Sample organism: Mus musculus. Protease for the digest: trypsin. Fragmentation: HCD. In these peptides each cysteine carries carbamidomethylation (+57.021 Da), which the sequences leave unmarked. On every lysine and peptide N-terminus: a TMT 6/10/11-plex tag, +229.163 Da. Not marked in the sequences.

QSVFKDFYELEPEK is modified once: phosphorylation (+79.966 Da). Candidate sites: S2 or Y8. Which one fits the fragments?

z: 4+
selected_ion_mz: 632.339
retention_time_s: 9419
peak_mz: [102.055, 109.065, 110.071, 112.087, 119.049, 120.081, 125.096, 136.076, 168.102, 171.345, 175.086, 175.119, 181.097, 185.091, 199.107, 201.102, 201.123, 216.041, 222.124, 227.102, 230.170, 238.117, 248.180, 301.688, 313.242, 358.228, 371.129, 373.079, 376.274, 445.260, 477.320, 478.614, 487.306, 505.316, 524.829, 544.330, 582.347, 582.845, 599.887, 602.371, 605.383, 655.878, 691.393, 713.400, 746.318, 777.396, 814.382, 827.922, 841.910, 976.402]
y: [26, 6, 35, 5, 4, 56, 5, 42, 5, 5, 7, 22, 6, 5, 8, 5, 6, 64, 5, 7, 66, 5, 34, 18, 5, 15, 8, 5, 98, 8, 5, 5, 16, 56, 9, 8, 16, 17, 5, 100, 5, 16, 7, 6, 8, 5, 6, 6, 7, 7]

The ions b5²⁺ at 524.829, b6²⁺ at 582.347 and b7²⁺ at 655.878 fit Y8 and not S2. The modified residue is Y8: QSVFKDFY(+79.97)ELEPEK.

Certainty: firm
Interpreted peaks: 602.371 y3, 376.274 y1, 230.170 tag ion, 216.041 imm(Y(ph)), 505.316 y2, 120.081 imm(F), 136.076 imm(Y), 102.055 imm(E), 301.688 y3²⁺, 582.845 b6²⁺+i, 487.306 y2-H2O, 655.878 b7²⁺, 582.347 b6²⁺, 358.228 b1, 524.829 b5²⁺, 544.330 b3, 199.107 EP-CO internal, 445.260 b2, 227.102 EP internal, 691.393 b4, 841.910 b9²⁺, 713.400 y4-H2O, 777.396 b8²⁺, 373.079 Y(+79.97)E internal